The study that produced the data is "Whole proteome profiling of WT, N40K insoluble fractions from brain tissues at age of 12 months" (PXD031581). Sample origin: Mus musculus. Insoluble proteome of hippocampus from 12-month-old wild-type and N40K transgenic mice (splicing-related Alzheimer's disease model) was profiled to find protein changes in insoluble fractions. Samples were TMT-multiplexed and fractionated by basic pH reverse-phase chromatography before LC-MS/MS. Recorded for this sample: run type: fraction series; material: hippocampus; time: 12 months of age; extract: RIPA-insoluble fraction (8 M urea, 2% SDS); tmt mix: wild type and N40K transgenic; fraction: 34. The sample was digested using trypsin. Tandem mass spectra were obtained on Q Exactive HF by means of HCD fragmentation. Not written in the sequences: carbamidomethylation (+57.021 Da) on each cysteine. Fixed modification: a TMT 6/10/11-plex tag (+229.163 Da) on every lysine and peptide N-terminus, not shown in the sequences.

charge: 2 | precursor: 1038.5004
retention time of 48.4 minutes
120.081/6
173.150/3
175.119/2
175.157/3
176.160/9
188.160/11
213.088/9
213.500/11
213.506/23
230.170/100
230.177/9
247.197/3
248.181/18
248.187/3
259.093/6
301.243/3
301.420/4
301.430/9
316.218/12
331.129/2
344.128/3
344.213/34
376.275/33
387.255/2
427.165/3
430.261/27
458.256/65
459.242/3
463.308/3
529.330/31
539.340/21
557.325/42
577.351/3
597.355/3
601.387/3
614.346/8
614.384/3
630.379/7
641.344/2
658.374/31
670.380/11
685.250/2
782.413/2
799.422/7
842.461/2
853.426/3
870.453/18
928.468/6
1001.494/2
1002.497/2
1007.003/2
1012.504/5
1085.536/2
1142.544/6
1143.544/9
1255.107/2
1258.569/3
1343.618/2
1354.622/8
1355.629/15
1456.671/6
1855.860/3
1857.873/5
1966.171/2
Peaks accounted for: 376.28: y1 +K, 539.34: y2 +Y, 670.38: y3 +M, 799.42: y4 +E, 928.47: y5 +E, 344.21: b1 +N, 458.26: b2 +N, 557.33: b3 +V, 658.37: b4 +T, 870.45: b6 +PD, 1001.49: b7 +M, 1142.54: y7-CH4SO, 1354.62: y9-CH4SO, 641.34: b4-NH3, 853.43: b6-NH3, 316.22: a1, 430.26: a2, 529.33: a3, 630.38: a4, 842.46: a6, 213.09: PD internal, 259.09: EE internal, 344.13: PDM internal, 230.17: cleaved tag, 1002.50: b7 iso1
Suggested sequence: NNVTPDMM[Oxidation]EEMYK - 95%; or NNVTPDM[Oxidation]MEEMYK - 5%
Modifications: oxidation on M8 | Chemical formula: C82[13C]8H144N18[15N]2O29S3 | Monoisotopic mass: 2074.9779 Da | Precursor error: +4.0 ppm | Intensity explained: 70% | Backbone bonds with an ion: 11 of 12 | Source protein: Large ribosomal subunit protein uL18 (Rpl5, P47962) | Position in protein: 229-241 | Species: Mus musculus | Neutral mass: 2074.986 Da | Order not fixed by the main ion series: P5-D6